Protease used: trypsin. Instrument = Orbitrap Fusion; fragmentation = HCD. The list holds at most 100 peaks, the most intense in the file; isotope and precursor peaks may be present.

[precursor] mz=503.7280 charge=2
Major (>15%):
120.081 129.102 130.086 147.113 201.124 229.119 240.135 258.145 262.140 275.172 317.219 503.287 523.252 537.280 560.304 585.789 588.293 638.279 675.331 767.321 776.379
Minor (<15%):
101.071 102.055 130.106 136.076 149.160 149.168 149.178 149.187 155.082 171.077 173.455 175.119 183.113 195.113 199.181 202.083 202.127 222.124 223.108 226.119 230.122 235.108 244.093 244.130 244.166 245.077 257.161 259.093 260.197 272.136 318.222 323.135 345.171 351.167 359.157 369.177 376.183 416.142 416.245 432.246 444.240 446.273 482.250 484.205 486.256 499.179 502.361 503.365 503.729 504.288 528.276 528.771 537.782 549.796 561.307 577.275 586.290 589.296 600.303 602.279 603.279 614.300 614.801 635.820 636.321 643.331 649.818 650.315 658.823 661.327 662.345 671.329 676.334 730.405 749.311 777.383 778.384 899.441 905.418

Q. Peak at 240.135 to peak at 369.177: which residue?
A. The separation is 129.042, consistent with glutamate (E) at residue mass 129.043.

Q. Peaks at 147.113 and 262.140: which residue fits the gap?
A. The residue matching the gap of 115.027 is aspartate (D), residue mass 115.027.

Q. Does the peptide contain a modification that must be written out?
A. Yes, the peptide is modified: cyclisation to pyroglutamate on the N-terminus.

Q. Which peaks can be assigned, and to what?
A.
147.113,y1+
262.140,y2+
376.183,y3+
523.252,y4+
638.279,y5+
767.321,y6+
240.135,b2+
369.177,b3+
484.205,b4+
129.102,y1-H2O+
130.086,y1-NH3+
244.130,y2-H2O+
359.157,y3-NH3+
749.311,y6-H2O+
222.124,b2-H2O+
223.108,b2-NH3+
351.167,b3-H2O+
503.729,parent++
101.071,imm Q
102.055,imm E
120.081,imm F
130.106,y1-H2O+ M+1

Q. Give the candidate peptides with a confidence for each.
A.
1. [Gln->pyro-Glu]-QKEDFNDK, 99%

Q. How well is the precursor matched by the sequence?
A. Calculation gives m/z 503.7274, hence an error of +1.1 ppm.

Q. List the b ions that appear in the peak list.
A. b2, b3 and b4.